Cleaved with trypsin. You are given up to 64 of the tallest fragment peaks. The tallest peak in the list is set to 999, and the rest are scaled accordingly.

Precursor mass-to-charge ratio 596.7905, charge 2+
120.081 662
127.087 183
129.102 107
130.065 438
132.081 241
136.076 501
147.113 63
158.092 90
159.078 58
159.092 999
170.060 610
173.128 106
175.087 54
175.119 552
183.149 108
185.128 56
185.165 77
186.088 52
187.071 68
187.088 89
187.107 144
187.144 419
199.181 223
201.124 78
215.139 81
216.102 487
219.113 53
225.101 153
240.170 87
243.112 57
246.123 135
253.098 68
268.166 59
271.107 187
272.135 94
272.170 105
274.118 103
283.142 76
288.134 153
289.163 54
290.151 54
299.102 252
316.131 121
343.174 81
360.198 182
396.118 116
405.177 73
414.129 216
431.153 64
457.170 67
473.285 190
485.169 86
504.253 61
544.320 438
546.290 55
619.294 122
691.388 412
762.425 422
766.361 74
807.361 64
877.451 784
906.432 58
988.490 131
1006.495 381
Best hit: WEDAFALANR, probability 0.99
Chemical formula: C54H77N15O16
Precursor error: -0.7 ppm
Bonds covered: 9 of 9
Taxon: Salpingoeca rosetta
Residues the ladder does not order: none
Annotation: 175.119 = y1 | 289.163 = y2 | 360.198 = y3 | 473.285 = y4 | 544.320 = y5 | 691.388 = y6 | 762.425 = y7 | 877.451 = y8 | 1006.495 = y9 | 316.131 = b2 | 431.153 = b3 | 158.092 = y1-NH3 | 272.135 = y2-NH3 | 343.174 = y3-NH3 | 988.490 = y9-H2O | 288.134 = a2 | 159.078 = DA-CO internal | 185.128 = AL internal | 186.088 = AN internal | 187.071 = DA internal | 219.113 = AF internal | 290.151 = AFA internal | 405.177 = DAFA internal | 120.081 = F immonium | 159.092 = W immonium